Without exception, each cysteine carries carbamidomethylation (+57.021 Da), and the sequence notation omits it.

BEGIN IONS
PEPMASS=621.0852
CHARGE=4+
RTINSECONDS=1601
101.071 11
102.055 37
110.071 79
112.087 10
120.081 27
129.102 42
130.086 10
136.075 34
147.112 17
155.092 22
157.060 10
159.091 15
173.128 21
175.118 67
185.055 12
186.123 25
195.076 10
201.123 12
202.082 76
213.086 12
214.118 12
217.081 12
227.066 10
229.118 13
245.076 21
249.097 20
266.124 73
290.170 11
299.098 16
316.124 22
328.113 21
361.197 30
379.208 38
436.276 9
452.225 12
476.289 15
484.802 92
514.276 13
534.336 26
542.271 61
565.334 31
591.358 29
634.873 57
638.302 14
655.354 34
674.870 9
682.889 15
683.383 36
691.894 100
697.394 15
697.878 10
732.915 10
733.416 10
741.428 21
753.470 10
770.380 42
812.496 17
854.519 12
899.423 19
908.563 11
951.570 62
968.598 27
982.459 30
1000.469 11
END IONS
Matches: {"HQLYIDETVNSNVPTNIRVLR": "99%"}
Chemical formula: C108H177N33O34 | Mass error: -0.8 ppm | Species: Equus caballus | Precursor neutral mass: 2480.312 Da
Peak labels: 691.894 y12++ | 484.802 y8++ | 110.071 imm H | 202.082 internal-NS | 266.124 b2 | 175.118 y1 | 951.570 y8-NH3 | 542.271 b4 | 634.873 y11++ | 770.380 b6 | 379.208 b3 | 102.055 imm E | 683.383 y12-NH3++ | 655.354 b5 | 136.075 imm Y | 982.459 b8-H2O | 361.197 b3-H2O | 591.358 y10++ | 968.598 y8 | 534.336 y9++ | 186.123 internal-VN-CO | 316.124 internal-NSN | 173.128 internal-TV-CO | 245.076 internal-DE | 741.428 y13++ | 249.097 b2-NH3 | 899.423 b7 | 476.289 y8-NH3++ | 682.889 y12-H2O++ | 514.276 a4 | 229.118 internal-ID | 217.081 internal-DE-CO | 214.118 internal-VN | 201.123 internal-TV | 854.519 y7-NH3 | 101.071 imm Q | 1000.469 b8 | 227.066 internal-DE-H2O | 733.416 y13-NH3++ isotope | 732.915 y13-NH3++ | 753.470 y6-NH3 | 112.087 imm R-NH3 | 436.276 y7++

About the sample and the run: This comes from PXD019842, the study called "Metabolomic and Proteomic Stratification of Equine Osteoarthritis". The sample originates from Equus caballus. Sample details: material: synovial fluid; extract: ProteoMiner depleted. The digesting enzyme was trypsin. The mass spectrometer was Q Exactive.